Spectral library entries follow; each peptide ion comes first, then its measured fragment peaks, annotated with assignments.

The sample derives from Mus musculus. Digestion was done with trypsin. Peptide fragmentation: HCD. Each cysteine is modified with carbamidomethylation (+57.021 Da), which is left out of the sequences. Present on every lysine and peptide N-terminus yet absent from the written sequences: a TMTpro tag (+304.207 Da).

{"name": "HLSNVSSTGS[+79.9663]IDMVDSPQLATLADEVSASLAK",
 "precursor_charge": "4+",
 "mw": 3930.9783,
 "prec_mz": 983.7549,
 "mz": [115.087, 138.056, 159.077, 168.066, 181.618, 186.077, 187.072, 187.145, 198.124, 204.087, 215.140, 226.119, 228.099, 230.171, 233.181, 245.078, 268.166, 298.141, 300.156, 305.215, 313.152, 316.115, 339.204, 355.162, 366.141, 369.716, 378.721, 388.289, 401.204, 410.241, 414.258, 428.179, 428.255, 442.275, 451.321, 456.210, 462.766, 471.771, 493.279, 497.276, 506.282, 521.356, 522.359, 541.264, 547.801, 555.359, 556.806, 628.833, 635.443, 642.391, 671.378, 685.375, 722.475, 733.883, 742.889, 743.390, 756.434, 791.878, 792.379, 793.512, 808.411, 808.911, 827.508, 855.503, 857.398, 857.946, 858.446, 880.544, 906.935, 907.436, 915.457, 915.958, 924.525, 942.535, 949.968, 950.469, 951.552, 958.972, 959.474, 964.445, 964.947, 979.613, 998.957, 999.458, 1007.963, 1008.464, 1011.555, 1029.567, 1063.525, 1071.529, 1072.030, 1112.604, 1120.518, 1121.019, 1128.573, 1130.615, 1178.062, 1187.637, 1256.657, 1369.742],
 "i": [4.7, 11.7, 3.3, 6.0, 3.4, 3.5, 3.8, 4.2, 3.5, 9.4, 3.7, 26.5, 4.1, 7.4, 3.2, 7.6, 6.0, 3.4, 4.0, 8.1, 4.1, 4.6, 11.2, 4.1, 4.1, 4.1, 11.4, 4.2, 3.2, 6.5, 5.9, 3.6, 12.8, 14.3, 68.0, 3.9, 6.1, 8.1, 7.8, 6.0, 4.4, 3.3, 100.0, 3.5, 4.8, 12.5, 5.6, 21.4, 23.2, 6.6, 6.5, 9.1, 32.7, 4.7, 25.5, 32.7, 12.9, 19.2, 23.1, 12.7, 10.2, 13.1, 3.9, 23.7, 7.4, 3.5, 7.6, 22.8, 5.7, 8.7, 5.5, 10.6, 4.6, 11.7, 3.9, 7.2, 7.4, 5.7, 9.8, 5.2, 8.3, 4.4, 3.5, 9.7, 2.9, 7.4, 3.8, 5.7, 3.0, 2.9, 7.2, 3.2, 3.2, 9.8, 2.9, 4.1, 2.9, 3.0, 4.5, 3.6],
 "assignment": ["", "", "int. TG", "", "", "", "int. AD", "int. TL-CO", "int. PQ-CO", "", "int. TL", "int. PQ", "", "", "", "int. DE", "", "", "int. LAD", "cleaved tag", "int. SPQ", "int. ADE", "int. PQL", "", "", "b4-H2O++", "b4++", "", "int. TLAD", "int. PQLA", "", "int. DSPQ", "b5++", "b1", "y1", "", "b6-H2O++", "b6++", "", "", "b7-H2O++", "", "y2", "", "", "b2", "b8-H2O++", "b10-H3PO4++", "y3", "b3", "", "b11-H3PO4++", "y4", "", "b12-H3PO4++", "b12-H3PO4++ isotope", "b4", "b12++", "b12++ isotope", "y5", "b13-H3PO4++", "b13-H3PO4++ isotope", "a5", "b5", "b13++", "b14-H3PO4++", "", "y6", "b14++", "b14++ isotope", "b15-H3PO4++", "b15-H3PO4++ isotope", "b6-H2O", "b6", "", "", "", "b16-H3PO4++", "b16-H3PO4++ isotope", "b15++", "b15++ isotope", "y7", "b16-H2O++", "", "b16++", "", "b7-H2O", "b7", "", "b18-H3PO4++", "b18-H3PO4++ isotope", "b8-H2O", "b18++", "", "", "b8", "", "b9", "b10-H3PO4", "b11-H3PO4"]}
Est. probability: 90%

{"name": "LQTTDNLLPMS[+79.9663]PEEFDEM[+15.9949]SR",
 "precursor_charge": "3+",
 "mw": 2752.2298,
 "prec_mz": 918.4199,
 "mz": [139.087, 153.103, 167.082, 175.119, 181.615, 195.077, 201.106, 227.103, 229.101, 230.078, 262.152, 273.683, 296.125, 298.123, 305.215, 315.201, 324.207, 331.125, 345.189, 356.146, 356.720, 365.725, 368.105, 390.305, 396.100, 409.188, 414.234, 418.299, 423.239, 425.168, 432.173, 466.755, 471.255, 474.232, 480.261, 489.266, 518.363, 538.230, 545.808, 546.237, 546.358, 578.236, 578.737, 580.748, 581.249, 589.259, 612.747, 613.248, 629.395, 647.406, 653.258, 678.267, 678.768, 695.295, 726.794, 727.295, 730.443, 736.328, 744.284, 748.454, 775.782, 776.284, 800.326, 847.360, 863.481, 865.370, 929.368, 949.529, 959.513, 960.503, 976.522, 977.524, 994.413, 1046.610, 1058.411, 1062.614, 1073.590, 1090.608, 1091.466, 1155.464, 1160.487, 1161.490, 1175.697, 1186.671, 1203.693, 1224.486, 1291.528, 1292.532, 1355.527, 1356.531, 1371.569, 1388.581, 1389.585, 1406.594, 1407.595, 1435.572, 1452.581, 1453.583, 1487.562, 1551.561],
 "i": [3.2, 12.8, 9.5, 5.2, 7.8, 4.0, 17.5, 4.9, 9.3, 5.3, 5.2, 4.4, 19.2, 19.3, 6.7, 7.4, 5.3, 7.2, 5.6, 4.1, 6.8, 19.7, 5.1, 8.0, 24.2, 5.2, 3.8, 35.5, 7.0, 5.1, 3.7, 3.5, 5.7, 16.7, 6.5, 5.4, 3.3, 15.1, 42.5, 3.4, 49.3, 5.2, 5.7, 6.0, 8.2, 6.6, 11.5, 12.2, 8.8, 28.3, 13.5, 3.4, 4.8, 4.7, 4.3, 8.6, 5.1, 13.7, 5.0, 15.7, 7.3, 10.9, 18.2, 3.3, 47.8, 16.9, 18.0, 10.2, 4.2, 4.3, 3.4, 100.0, 6.7, 3.6, 6.3, 14.8, 3.4, 55.5, 34.7, 24.7, 10.4, 11.0, 4.5, 3.6, 21.7, 7.8, 5.6, 6.0, 3.5, 4.1, 3.8, 34.2, 43.9, 3.7, 5.2, 3.3, 16.2, 22.3, 3.7, 4.3],
 "assignment": ["", "", "", "y1", "", "", "int. PM-CO", "int. PE", "int. PM", "int. DN", "y2", "", "", "", "cleaved tag", "", "", "int. TDN", "y3-CH4SO", "int. PEE", "", "", "", "a1", "int. PMS[+79.9663]", "y3", "", "b1", "", "", "int. TTDN", "", "", "y4-CH4SO", "", "", "a2", "y4", "", "y9-CH4SO++", "b2", "y9++", "y9++ isotope", "", "", "y5-CH4SO", "y10-H3PO4++", "y10-H3PO4++ isotope", "b3-H2O", "b3", "y5", "y11-H3PO4++", "y11-H3PO4++ isotope", "", "y12-H3PO4++", "", "b4-H2O", "y6-CH4SO", "", "b4", "y12++", "y12++ isotope", "y6", "", "b5", "y7-CH4SO", "y7", "a6", "b6-H2O", "b6-NH3", "", "b6", "y8-CH4SO", "", "y8", "a7", "b7-NH3", "b7", "y9-CH4SO", "y9", "", "", "a8", "b8-NH3", "b8", "y10-H3PO4", "", "", "y11-H3PO4", "y11-H3PO4 isotope", "", "", "", "", "", "", "y12-H3PO4", "y12-H3PO4 isotope", "", ""]}
Est. probability: 99%

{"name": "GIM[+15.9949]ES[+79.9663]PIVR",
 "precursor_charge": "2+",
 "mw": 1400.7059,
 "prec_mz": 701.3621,
 "mz": [110.072, 148.802, 148.808, 148.813, 167.082, 175.120, 181.618, 183.150, 195.077, 211.145, 230.171, 233.181, 257.161, 274.188, 280.166, 305.215, 362.237, 388.289, 407.742, 412.734, 413.245, 419.258, 427.242, 445.243, 447.326, 451.321, 459.241, 462.301, 463.304, 467.299, 475.321, 482.310, 484.325, 490.296, 491.299, 501.786, 518.327, 538.353, 544.362, 553.347, 558.359, 574.317, 577.358, 579.327, 587.349, 588.352, 592.343, 611.369, 619.375, 620.374, 622.357, 629.379, 643.368, 644.862, 651.437, 652.373, 661.379, 661.458, 664.390, 669.363, 673.441, 678.328, 682.390, 687.401, 745.418, 747.350, 748.490, 751.399, 756.423, 765.427, 774.433, 820.421, 838.431, 839.496, 845.507, 935.533, 966.560, 1010.577, 1018.478, 1030.560, 1061.583, 1065.624, 1067.598, 1078.604, 1079.601, 1082.615, 1084.622, 1090.520, 1096.615, 1097.612, 1100.627, 1101.629, 1102.632, 1107.595, 1125.590, 1143.600, 1146.612, 1148.620, 1161.610, 1177.580],
 "i": [5.5, 3.2, 4.0, 2.1, 4.2, 13.7, 2.5, 2.4, 5.1, 1.7, 6.8, 4.3, 3.7, 5.2, 1.6, 8.3, 7.2, 3.7, 1.9, 1.6, 3.0, 3.4, 3.1, 4.6, 14.9, 9.2, 2.5, 3.1, 4.1, 2.0, 7.3, 1.6, 37.5, 16.3, 23.1, 1.9, 2.1, 9.4, 1.9, 4.5, 3.6, 2.1, 6.6, 1.9, 3.5, 10.9, 2.7, 2.9, 2.2, 100.0, 3.4, 31.2, 4.2, 4.3, 2.7, 31.8, 12.5, 2.7, 3.0, 8.4, 27.3, 4.6, 4.0, 3.1, 3.0, 2.1, 1.6, 1.6, 14.0, 2.7, 2.0, 8.6, 1.9, 1.6, 3.6, 1.9, 3.1, 2.1, 2.4, 1.6, 3.2, 2.0, 2.1, 8.2, 37.9, 8.7, 14.2, 2.2, 1.6, 7.7, 1.6, 2.2, 3.5, 3.1, 3.8, 10.4, 2.3, 3.7, 2.7, 2.9],
 "assignment": ["", "", "", "", "", "y1", "", "", "", "", "", "", "y2-NH3", "y2", "", "cleaved tag", "b1", "", "", "", "", "", "", "", "a2", "", "", "", "", "y4-NH3", "b2", "", "y4", "", "", "", "", "", "", "y5-H3PO4", "b3-CH4SO", "", "", "", "", "", "", "", "", "", "b3", "", "", "", "", "prec-H3PO4++", "", "", "", "prec-CH4SO++", "", "", "y6-H3PO4", "b4-CH4SO", "", "", "", "b4", "", "", "", "b5-H3PO4", "", "", "", "", "", "", "", "b7-H3PO4", "", "", "", "", "", "", "", "", "", "", "", "", "", "", "", "", "", "", "", ""]}
Est. probability: 99%

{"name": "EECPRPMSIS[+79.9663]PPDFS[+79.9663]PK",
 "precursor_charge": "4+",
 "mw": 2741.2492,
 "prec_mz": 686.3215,
 "mz": [120.081, 139.087, 157.097, 167.082, 181.619, 185.092, 195.077, 213.088, 230.171, 245.096, 252.171, 273.683, 274.691, 305.215, 309.202, 310.141, 323.199, 349.187, 382.736, 388.289, 418.300, 429.178, 434.258, 451.321, 461.305, 479.770, 482.580, 488.747, 488.776, 508.927, 514.596, 514.930, 518.258, 524.262, 526.231, 528.298, 537.303, 547.371, 548.374, 563.301, 580.364, 586.291, 588.797, 594.956, 602.794, 617.395, 622.386, 627.380, 632.313, 632.827, 633.081, 637.303, 637.335, 637.393, 637.583, 645.391, 645.811, 646.310, 679.849, 684.002, 688.854, 690.005, 693.844, 702.852, 715.371, 721.454, 723.330, 723.366, 728.357, 737.363, 746.368, 763.894, 764.464, 765.361, 771.891, 776.486, 777.346, 785.889, 796.063, 820.452, 842.929, 855.937, 864.428, 865.432, 879.491, 889.474, 891.929, 900.936, 941.419, 951.465, 958.534, 959.459, 976.544, 999.974, 1109.524, 1313.583, 1317.594, 1318.599, 1473.720, 1627.730],
 "i": [12.5, 2.2, 1.9, 8.3, 3.5, 1.9, 2.2, 2.3, 4.0, 2.7, 3.4, 2.1, 21.7, 5.8, 4.7, 3.4, 4.1, 1.8, 11.4, 6.1, 1.6, 2.2, 4.4, 36.3, 2.2, 1.6, 4.0, 6.7, 3.5, 6.5, 2.8, 100.0, 2.4, 2.8, 4.1, 2.1, 9.4, 1.9, 36.4, 6.7, 2.5, 2.3, 5.0, 7.5, 12.0, 8.2, 2.8, 1.6, 6.4, 3.9, 9.8, 5.4, 3.4, 1.8, 8.1, 8.9, 1.8, 25.0, 2.3, 2.8, 8.9, 1.6, 3.3, 4.3, 1.9, 1.6, 3.4, 3.9, 8.5, 40.6, 3.2, 1.9, 11.8, 2.7, 2.3, 1.8, 4.2, 4.3, 2.0, 2.7, 3.4, 2.0, 4.5, 4.6, 6.2, 1.6, 29.0, 1.9, 1.7, 1.8, 4.8, 2.3, 13.3, 6.3, 1.7, 2.0, 1.7, 2.4, 1.6, 2.2],
 "assignment": ["imm F", "", "", "", "", "int. PD-CO", "", "int. PD", "", "", "", "", "y2++", "cleaved tag", "y3-H3PO4++", "int. PPD", "", "y3-H2O++", "y4-H3PO4++", "", "", "", "b1", "y1", "", "", "", "b5++", "y6-H3PO4++", "", "", "", "", "", "", "", "y7-H3PO4++", "", "y2", "b2", "", "y7++", "", "", "b7++", "y3-H3PO4", "", "", "", "", "", "b8-H2O++", "", "", "", "", "", "b8++", "", "", "", "", "b9-H2O++", "b9++", "y3", "", "b3", "", "", "b10-H3PO4++", "", "", "y4-H3PO4", "", "", "", "b10-H2O++", "b11-H3PO4++", "", "", "", "", "", "", "y5-H3PO4", "", "b13-H3PO4++", "", "", "", "", "b5-NH3", "y6-H3PO4", "", "", "", "", "", "b10-H3PO4", ""]}
Est. probability: 90%
Alternative assignments: EECPRPMS[+79.9663]ISPPDFS[+79.9663]PK | 5%

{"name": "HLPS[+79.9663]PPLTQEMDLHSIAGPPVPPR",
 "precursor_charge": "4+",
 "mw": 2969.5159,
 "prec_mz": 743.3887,
 "mz": [110.072, 136.076, 167.082, 175.119, 183.150, 195.077, 207.643, 221.641, 225.099, 230.114, 230.171, 235.119, 236.140, 251.151, 264.135, 278.183, 292.130, 305.215, 323.226, 331.703, 338.183, 352.199, 359.157, 361.220, 369.225, 395.749, 404.284, 409.747, 414.279, 442.274, 451.321, 452.284, 458.273, 500.818, 514.815, 517.368, 522.358, 527.363, 531.290, 555.358, 555.817, 556.333, 564.320, 565.346, 579.816, 581.782, 616.795, 625.299, 629.368, 630.452, 644.374, 651.340, 653.889, 657.678, 662.400, 680.027, 693.890, 694.391, 708.438, 711.955, 719.421, 721.433, 729.521, 738.094, 761.927, 767.406, 790.458, 807.936, 808.433, 815.362, 816.924, 817.425, 823.465, 828.589, 838.393, 846.433, 903.543, 912.414, 922.970, 923.473, 924.512, 943.616, 980.014, 990.574, 1018.481, 1019.543, 1025.498, 1028.039, 1028.542, 1072.658, 1077.068, 1125.575, 1127.633, 1156.544, 1158.626, 1240.718, 1355.744, 1486.786, 1487.790, 1616.832],
 "i": [44.3, 4.4, 27.3, 10.5, 4.0, 13.2, 4.9, 6.8, 4.5, 3.8, 3.9, 3.9, 6.0, 6.4, 20.0, 7.6, 6.1, 7.8, 10.8, 5.5, 4.3, 14.0, 3.7, 38.5, 28.6, 8.9, 5.1, 14.8, 20.1, 93.1, 8.0, 4.5, 4.0, 5.3, 7.3, 5.1, 6.1, 16.0, 4.2, 100.0, 3.9, 5.5, 4.8, 9.4, 8.5, 4.1, 3.9, 5.2, 4.2, 9.5, 5.3, 3.8, 4.6, 6.1, 24.8, 5.8, 5.7, 6.6, 7.5, 4.5, 39.5, 30.3, 9.1, 6.6, 5.1, 5.5, 46.6, 3.6, 6.4, 5.0, 14.9, 17.1, 6.8, 3.6, 5.8, 4.6, 25.0, 8.2, 6.7, 9.2, 10.2, 8.4, 4.2, 52.4, 11.0, 5.0, 4.0, 8.4, 19.7, 12.8, 13.5, 6.2, 18.6, 5.6, 4.1, 6.8, 5.2, 4.7, 5.0, 3.9],
 "assignment": ["imm H", "", "", "y1", "", "", "", "b1++", "int. HS", "int. TQ", "", "", "", "int. LH", "", "b2++", "", "cleaved tag", "", "y6++", "int. LHS", "y3-NH3", "int. TQE", "b4-H3PO4++", "y3", "", "", "b5-H3PO4++", "a1", "b1", "", "", "b6-H3PO4++", "", "b7-H3PO4++", "", "", "a2", "", "b2", "", "", "y11++", "y5", "", "", "", "", "b9-H3PO4++", "", "", "", "", "", "y6", "", "b10-H3PO4++", "b10-H3PO4++ isotope", "", "", "y7", "b4-H3PO4", "", "", "", "", "y8", "", "", "", "b12-H3PO4++", "b12-H3PO4++ isotope", "", "", "", "", "y9", "", "y17++", "y17++ isotope", "", "", "", "y10", "", "", "b15-H2O++", "y19++", "y19++ isotope", "", "", "", "y11", "", "", "y12", "y13", "y14", "y14 isotope", ""]}
Est. probability: 99%

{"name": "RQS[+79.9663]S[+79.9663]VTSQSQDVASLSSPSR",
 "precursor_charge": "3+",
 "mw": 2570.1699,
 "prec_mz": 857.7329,
 "mz": [148.805, 148.810, 175.120, 216.099, 231.162, 281.194, 295.192, 329.702, 331.126, 342.178, 359.205, 364.213, 373.219, 378.691, 399.750, 408.756, 413.202, 413.748, 422.753, 429.211, 446.237, 448.739, 450.274, 455.266, 461.317, 462.736, 464.272, 489.777, 497.728, 498.783, 504.255, 507.788, 513.260, 533.270, 538.766, 547.771, 553.244, 557.820, 562.812, 571.817, 580.823, 587.754, 601.336, 606.328, 611.801, 615.334, 620.806, 646.354, 655.317, 658.398, 660.789, 670.357, 679.363, 715.375, 719.353, 727.420, 727.871, 728.363, 733.386, 736.877, 745.882, 776.860, 780.409, 780.740, 785.865, 786.412, 792.415, 794.870, 798.419, 804.423, 819.071, 821.930, 825.075, 831.078, 834.854, 865.446, 903.492, 913.479, 924.466, 1000.510, 1018.520, 1090.537, 1092.544, 1099.043, 1107.552, 1108.051, 1116.556, 1117.057, 1128.567, 1129.553, 1146.579, 1215.600, 1233.611, 1343.658, 1344.647, 1361.670, 1430.692, 1448.704, 1549.751, 1648.821],
 "i": [5.5, 4.9, 11.1, 6.7, 7.4, 5.1, 7.2, 40.2, 6.1, 25.9, 18.2, 72.1, 10.4, 8.4, 19.0, 7.0, 11.1, 18.1, 5.2, 6.3, 17.7, 23.1, 4.5, 15.9, 8.2, 29.0, 11.3, 4.7, 6.2, 6.4, 17.9, 8.4, 9.0, 33.7, 5.8, 6.4, 16.4, 6.8, 9.6, 16.9, 5.1, 6.2, 4.2, 7.4, 8.8, 9.9, 7.2, 22.1, 5.9, 10.6, 5.3, 5.3, 10.0, 4.6, 4.6, 6.2, 9.1, 10.5, 57.1, 53.7, 13.3, 5.5, 6.3, 11.2, 21.1, 39.4, 100.0, 5.1, 26.5, 93.5, 10.2, 9.6, 22.8, 6.2, 9.5, 6.4, 70.9, 4.3, 5.4, 5.3, 51.4, 4.2, 4.8, 9.8, 10.5, 27.7, 5.1, 8.1, 4.4, 8.2, 26.4, 6.5, 48.3, 4.7, 7.9, 11.9, 5.7, 24.1, 21.7, 4.2],
 "assignment": ["", "", "y1", "int. SQ", "b1++", "", "b2++", "b3-H3PO4++", "int. SQD", "y3-NH3", "y3", "", "", "b3++", "", "", "b4-H3PO4++", "", "", "y4-NH3", "y4", "", "", "", "b1", "b5-H3PO4++", "", "", "", "", "", "", "b6-H3PO4++", "y5", "", "", "b6-H2O++", "", "", "", "", "", "", "", "", "", "b8-H3PO4++", "y6", "", "b3-H3PO4", "b8-H2O++", "", "", "y7-H2O", "", "", "", "", "y7", "", "", "", "", "", "b11-H3PO4++", "y8-H2O", "", "", "", "y8", "", "", "prec-H3PO4+++", "", "b11++", "", "y9", "", "b5-H3PO4", "y10-H2O", "y10", "", "", "", "", "", "", "", "y11-H2O", "y11-NH3", "y11", "y12-H2O", "y12", "y13-H2O", "y13-NH3", "y13", "y14-H2O", "y14", "y15", "y16"]}
Est. probability: 99%